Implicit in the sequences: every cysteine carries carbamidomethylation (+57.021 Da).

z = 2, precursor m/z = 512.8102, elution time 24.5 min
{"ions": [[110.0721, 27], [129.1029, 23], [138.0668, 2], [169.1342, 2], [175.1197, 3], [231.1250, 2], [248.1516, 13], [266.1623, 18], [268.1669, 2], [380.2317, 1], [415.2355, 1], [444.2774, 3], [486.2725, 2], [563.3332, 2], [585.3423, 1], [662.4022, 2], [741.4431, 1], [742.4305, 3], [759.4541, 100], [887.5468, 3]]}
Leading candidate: HKPVAFAVR
Match confidence: 0.99
Intensity explained: 86%
Bonds covered: 5 of 8
Protein: Voltage-dependent L-type calcium channel subunit beta-3 (CACNB3, P54284)
Organism: Homo sapiens
Measured neutral mass: 1023.606 Da
Assignments: 759.4541 y7; 110.0721 H immonium; 266.1623 b2; 248.1516 b2-18; 887.5468 y8; 444.2774 y8^2; 175.1197 y1; 742.4305 y7-17; 563.3332 y5; 486.2725 int. PVAFA; 662.4022 y6; 268.1669 int. PVA; 585.3423 int. PVAFAV; 415.2355 int. PVAF; 380.2317 y7^2

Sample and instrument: Material from Homo sapiens was analysed. The sample was digested using trypsin. The peptide ions were fragmented by HCD.